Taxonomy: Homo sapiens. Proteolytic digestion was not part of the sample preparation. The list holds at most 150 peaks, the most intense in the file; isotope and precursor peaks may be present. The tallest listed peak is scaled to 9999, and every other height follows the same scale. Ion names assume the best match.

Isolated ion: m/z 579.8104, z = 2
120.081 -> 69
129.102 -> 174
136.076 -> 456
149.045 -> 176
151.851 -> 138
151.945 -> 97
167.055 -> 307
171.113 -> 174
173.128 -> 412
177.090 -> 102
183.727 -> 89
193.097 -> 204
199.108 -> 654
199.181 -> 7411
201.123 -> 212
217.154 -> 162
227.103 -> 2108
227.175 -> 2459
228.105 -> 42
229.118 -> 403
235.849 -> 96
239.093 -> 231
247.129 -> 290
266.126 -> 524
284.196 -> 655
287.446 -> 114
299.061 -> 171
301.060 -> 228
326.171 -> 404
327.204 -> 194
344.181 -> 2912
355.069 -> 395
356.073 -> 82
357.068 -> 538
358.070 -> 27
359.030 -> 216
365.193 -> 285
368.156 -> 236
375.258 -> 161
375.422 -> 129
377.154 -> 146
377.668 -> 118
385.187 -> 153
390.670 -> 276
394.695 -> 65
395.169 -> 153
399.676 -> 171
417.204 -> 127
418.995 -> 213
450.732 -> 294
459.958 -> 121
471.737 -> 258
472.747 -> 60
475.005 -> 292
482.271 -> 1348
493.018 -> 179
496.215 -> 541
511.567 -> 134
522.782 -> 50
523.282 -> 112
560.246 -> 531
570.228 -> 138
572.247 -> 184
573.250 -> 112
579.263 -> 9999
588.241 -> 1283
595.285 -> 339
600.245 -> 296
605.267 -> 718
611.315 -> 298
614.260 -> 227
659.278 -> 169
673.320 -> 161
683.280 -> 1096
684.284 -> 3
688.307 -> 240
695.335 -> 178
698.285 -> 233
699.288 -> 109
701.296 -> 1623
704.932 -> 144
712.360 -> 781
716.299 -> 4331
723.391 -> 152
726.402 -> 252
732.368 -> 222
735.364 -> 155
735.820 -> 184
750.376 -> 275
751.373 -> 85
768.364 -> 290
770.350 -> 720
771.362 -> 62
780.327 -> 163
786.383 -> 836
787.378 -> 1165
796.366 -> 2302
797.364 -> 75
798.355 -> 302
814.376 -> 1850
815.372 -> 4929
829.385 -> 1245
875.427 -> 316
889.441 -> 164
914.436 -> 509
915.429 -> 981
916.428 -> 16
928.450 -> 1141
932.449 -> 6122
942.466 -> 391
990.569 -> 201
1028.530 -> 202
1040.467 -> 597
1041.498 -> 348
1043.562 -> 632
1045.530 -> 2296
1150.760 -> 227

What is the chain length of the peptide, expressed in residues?
Length: 10 residues.

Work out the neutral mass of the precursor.
The m/z less the proton mass (1.00728), all multiplied by 2, is 1157.606 Da.

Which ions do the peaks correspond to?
{"136.076": "imm(Y)", "199.181": "a2+", "217.154": "y2+", "227.175": "b2+", "284.196": "b3+", "327.204": "y3-H2O+", "365.193": "int(HQV)", "368.156": "int(TEH)", "377.154": "int(EHQ-H2O)", "395.169": "int(EHQ)", "471.737": "b8++", "482.271": "y4+", "496.215": "int(TEHQ)", "611.315": "y5+", "695.335": "y6-NH3+", "712.360": "y6+", "875.427": "y7+", "914.436": "y8-H2O+", "932.449": "y8+", "942.466": "b8+", "1045.530": "y9+"}

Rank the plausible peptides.
ILGYTEHQVV
ID confidence: high

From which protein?
Glyceraldehyde-3-phosphate dehydrogenase (GAPDH, P04406), residues 273 to 282.

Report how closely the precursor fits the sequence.
With a calculated m/z of 579.8113, the error comes to -1.6 ppm.

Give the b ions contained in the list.
b2, b3 and b8.